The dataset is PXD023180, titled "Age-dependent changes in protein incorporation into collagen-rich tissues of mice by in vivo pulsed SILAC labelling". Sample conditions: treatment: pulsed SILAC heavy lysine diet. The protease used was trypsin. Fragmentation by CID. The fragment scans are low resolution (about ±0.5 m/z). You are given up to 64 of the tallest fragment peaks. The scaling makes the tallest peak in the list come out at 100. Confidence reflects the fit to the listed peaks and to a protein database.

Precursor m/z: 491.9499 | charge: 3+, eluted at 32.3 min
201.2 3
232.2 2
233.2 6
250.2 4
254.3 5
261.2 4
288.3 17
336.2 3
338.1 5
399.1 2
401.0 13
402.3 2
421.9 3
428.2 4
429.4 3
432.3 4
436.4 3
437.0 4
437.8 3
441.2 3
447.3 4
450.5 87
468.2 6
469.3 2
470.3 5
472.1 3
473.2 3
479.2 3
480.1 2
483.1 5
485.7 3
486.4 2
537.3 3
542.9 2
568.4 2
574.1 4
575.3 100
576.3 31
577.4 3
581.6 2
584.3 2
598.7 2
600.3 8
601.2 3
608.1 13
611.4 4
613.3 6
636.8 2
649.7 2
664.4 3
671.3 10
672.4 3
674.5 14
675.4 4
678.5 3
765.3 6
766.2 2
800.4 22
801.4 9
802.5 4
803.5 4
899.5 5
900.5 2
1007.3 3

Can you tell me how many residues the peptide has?
14 residues long.

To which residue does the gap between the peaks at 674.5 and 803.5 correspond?
A difference of 129.0 is observed; it matches glutamate (E), residue mass 129.0.

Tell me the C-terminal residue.
It is lysine (K).

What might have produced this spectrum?
K(+6)PEAPAAEVPEVPK(+6)
Est. probability: 99%

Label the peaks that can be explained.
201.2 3 none
232.2 2 none
233.2 6 y2-NH3
250.2 4 y2
254.3 5 none
261.2 4 none
288.3 17 y5²⁺
336.2 3 b7²⁺
338.1 5 none
399.1 2 none
401.0 13 b8²⁺
402.3 2 y7²⁺
421.9 3 none
428.2 4 none
429.4 3 none
432.3 4 b4
436.4 3 none
437.0 4 none
437.8 3 none
441.2 3 none
447.3 4 none
450.5 87 b9²⁺
468.2 6 none
469.3 2 none
470.3 5 none
472.1 3 none
473.2 3 none
479.2 3 none
480.1 2 none
483.1 5 none
485.7 3 none
486.4 2 none
537.3 3 none
542.9 2 none
568.4 2 none
574.1 4 none
575.3 100 y5
576.3 31 y5 iso1
577.4 3 none
581.6 2 none
584.3 2 none
598.7 2 none
600.3 8 b6
601.2 3 b6 iso1
608.1 13 none
611.4 4 none
613.3 6 none
636.8 2 none
649.7 2 none
664.4 3 none
671.3 10 b7
672.4 3 b7 iso1
674.5 14 y6
675.4 4 y6 iso1
678.5 3 none
765.3 6 none
766.2 2 none
800.4 22 b8
801.4 9 b8 iso1
802.5 4 none
803.5 4 y7
899.5 5 b9
900.5 2 b9 iso1
1007.3 3 none

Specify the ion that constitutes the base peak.
You are looking at y5 at m/z 575.3, which corresponds to the last 5 residues (PEVPK), charge 1+.

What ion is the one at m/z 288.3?
Assignment for m/z 288.3: y5²⁺, i.e. the last 5 residues (PEVPK), charge 2+.

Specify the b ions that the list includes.
b4, b6, b7, b8 and b9.